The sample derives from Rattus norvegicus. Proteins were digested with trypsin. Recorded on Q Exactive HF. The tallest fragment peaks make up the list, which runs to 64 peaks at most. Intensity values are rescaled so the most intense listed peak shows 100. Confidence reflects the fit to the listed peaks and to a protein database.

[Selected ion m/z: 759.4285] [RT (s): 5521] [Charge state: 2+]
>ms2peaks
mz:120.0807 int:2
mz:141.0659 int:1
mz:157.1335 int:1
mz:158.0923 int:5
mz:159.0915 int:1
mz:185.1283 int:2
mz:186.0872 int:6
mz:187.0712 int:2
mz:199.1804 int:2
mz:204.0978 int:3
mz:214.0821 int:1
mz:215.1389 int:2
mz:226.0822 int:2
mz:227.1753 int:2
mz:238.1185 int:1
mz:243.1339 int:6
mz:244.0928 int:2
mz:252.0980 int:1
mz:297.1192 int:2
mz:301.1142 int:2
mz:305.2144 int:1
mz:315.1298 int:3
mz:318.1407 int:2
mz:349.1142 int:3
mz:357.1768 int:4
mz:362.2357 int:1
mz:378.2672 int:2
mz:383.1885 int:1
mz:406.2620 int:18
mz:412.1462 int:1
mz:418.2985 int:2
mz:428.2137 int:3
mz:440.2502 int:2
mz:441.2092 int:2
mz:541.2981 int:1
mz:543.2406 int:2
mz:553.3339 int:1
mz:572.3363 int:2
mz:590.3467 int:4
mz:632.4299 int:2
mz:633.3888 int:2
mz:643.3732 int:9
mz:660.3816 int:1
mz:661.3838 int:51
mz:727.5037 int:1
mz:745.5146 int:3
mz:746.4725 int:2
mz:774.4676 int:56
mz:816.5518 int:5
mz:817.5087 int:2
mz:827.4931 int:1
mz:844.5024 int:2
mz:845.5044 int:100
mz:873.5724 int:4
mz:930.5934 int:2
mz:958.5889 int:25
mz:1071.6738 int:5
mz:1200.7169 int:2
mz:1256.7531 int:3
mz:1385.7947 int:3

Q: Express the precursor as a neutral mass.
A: The value is 1516.842 Da, the product of (m/z − 1.00728) and 2.

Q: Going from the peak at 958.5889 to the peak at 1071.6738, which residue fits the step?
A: Difference 113.0849, in line with leucine or isoleucine (L/I) (residue mass 113.0841).

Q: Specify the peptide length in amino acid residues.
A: Residue count: 12.

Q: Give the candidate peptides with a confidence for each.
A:
1. [+304.2071]-TPSALAILENAN, almost certain

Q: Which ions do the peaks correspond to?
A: y2 at 204.10 | y3 at 318.14 | b1 at 406.26 | b3 at 590.35 | b4 at 661.38 | b5 at 774.47 | b6 at 845.50 | b7 at 958.59 | b8 at 1071.67 | b9 at 1200.72 | b11 at 1385.79 | y2-18 at 186.09 | y2-17 at 187.07 | y3-17 at 301.11 | y5-17 at 543.24 | b3-18 at 572.34 | b4-18 at 643.37 | b6-18 at 827.49 | a1 at 378.27 | a4 at 633.39 | a5 at 746.47 | a6 at 817.51 | a7 at 930.59 | internal-AL-28 at 157.13 | internal-AL at 185.13 | internal-IL-28 at 199.18 | internal-LE-28 at 215.14 | internal-EN-18 at 226.08 | internal-IL at 227.18 | internal-LE at 243.13 | internal-EN at 244.09 | internal-ENA-18 at 297.12 | internal-ENA at 315.13 | internal-LEN at 357.18 | internal-LENA at 428.21 | internal-PSALA at 440.25 | internal-PSALAI at 553.33 | whole tag at 305.21

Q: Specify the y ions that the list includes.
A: y2 and y3.

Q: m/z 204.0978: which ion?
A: mz=204.0978; ion=y2; description=the last 2 residues (AN), charge 1+

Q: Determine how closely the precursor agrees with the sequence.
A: Calculation gives m/z 759.4284, hence an error of +0.2 ppm.